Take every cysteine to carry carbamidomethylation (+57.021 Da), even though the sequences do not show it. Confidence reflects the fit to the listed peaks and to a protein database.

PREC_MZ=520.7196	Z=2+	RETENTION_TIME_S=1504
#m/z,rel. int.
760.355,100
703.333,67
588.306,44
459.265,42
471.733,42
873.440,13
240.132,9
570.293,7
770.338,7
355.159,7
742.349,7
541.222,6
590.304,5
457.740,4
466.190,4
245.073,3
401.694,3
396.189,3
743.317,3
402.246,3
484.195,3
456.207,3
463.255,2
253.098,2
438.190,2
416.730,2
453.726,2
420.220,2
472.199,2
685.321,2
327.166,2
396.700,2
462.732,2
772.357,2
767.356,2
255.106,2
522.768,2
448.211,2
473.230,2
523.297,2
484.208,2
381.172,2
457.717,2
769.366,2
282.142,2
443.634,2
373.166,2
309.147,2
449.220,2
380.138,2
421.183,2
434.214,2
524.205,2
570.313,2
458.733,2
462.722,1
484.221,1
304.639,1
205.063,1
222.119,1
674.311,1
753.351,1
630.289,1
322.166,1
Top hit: S(ph)LGDEGLNR (prob. 99%)
Mods: phosphorylation on S1
Precursor error: -8.6 ppm
Share of listed intensity explained: 77%
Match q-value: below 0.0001
Protein match: 1-phosphatidylinositol 4,5-bisphosphate phosphodiesterase beta-3 (PLCB3, Q01970)
Residues the ladder does not order: L7-R9
Ions assigned: 240.132 (b(3)-H3PO4); 245.073 (internal DE); 355.159 (b(4)-H3PO4); 402.246 (y(3)); 459.265 (y(4)); 471.733 (precursor-H3PO4++); 541.222 (b(6)-H3PO4); 570.293 (y(5)-H2O); 588.306 (y(5)); 685.321 (y(6)-H2O); 703.333 (y(6)); 742.349 (y(7)-H2O); 760.355 (y(7)); 873.440 (y(8))

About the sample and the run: The sample comes from Homo sapiens. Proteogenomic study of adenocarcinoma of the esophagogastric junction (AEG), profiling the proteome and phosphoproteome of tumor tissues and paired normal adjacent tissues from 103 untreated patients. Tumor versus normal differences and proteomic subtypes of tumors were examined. The digest was prepared with trypsin. Acquisition was done on autoflex.